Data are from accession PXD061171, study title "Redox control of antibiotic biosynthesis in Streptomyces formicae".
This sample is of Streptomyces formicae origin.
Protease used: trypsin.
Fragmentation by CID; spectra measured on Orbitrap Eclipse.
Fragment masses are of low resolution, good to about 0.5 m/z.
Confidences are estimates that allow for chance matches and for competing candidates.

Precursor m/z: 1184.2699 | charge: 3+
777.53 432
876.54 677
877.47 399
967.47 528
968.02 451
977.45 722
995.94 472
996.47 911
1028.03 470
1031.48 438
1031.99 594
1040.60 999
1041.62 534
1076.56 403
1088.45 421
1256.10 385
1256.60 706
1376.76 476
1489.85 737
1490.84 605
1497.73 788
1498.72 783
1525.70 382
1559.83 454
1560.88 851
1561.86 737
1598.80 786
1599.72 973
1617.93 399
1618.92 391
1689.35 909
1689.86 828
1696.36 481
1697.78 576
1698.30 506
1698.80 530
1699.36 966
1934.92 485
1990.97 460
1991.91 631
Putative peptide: (+304.21)-EAAGSGVTVNSVIAGPTHTGGVEDFVYELVDR
Estimated confidence: highly likely
Formula: C149[13C]7H245N39[15N]2O53 | Monoisotopic mass: 3549.7912 Da | Error: -0.9 ppm | Share of listed intensity explained: 69% | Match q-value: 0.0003
Peak labels:
777.53  b6
876.54  b7
877.47  b7 M+1
967.47  y17++
977.45  b8 or b18++
996.47  y18++
1028.03  b19++
1031.99  y19++
1040.60  y8
1041.62  y8 M+1
1076.56  b9
1088.45  y20++
1256.60  b24++
1376.76  b12
1489.85  b13
1490.84  b13 M+1
1497.73  y13
1498.72  y13 M+1
1525.70  b28++
1560.88  b14
1561.86  b14 M+1
1598.80  y14
1599.72  y14 M+1
1617.93  b15
1618.92  b15 M+1
1990.97  y18
1991.91  y18 M+1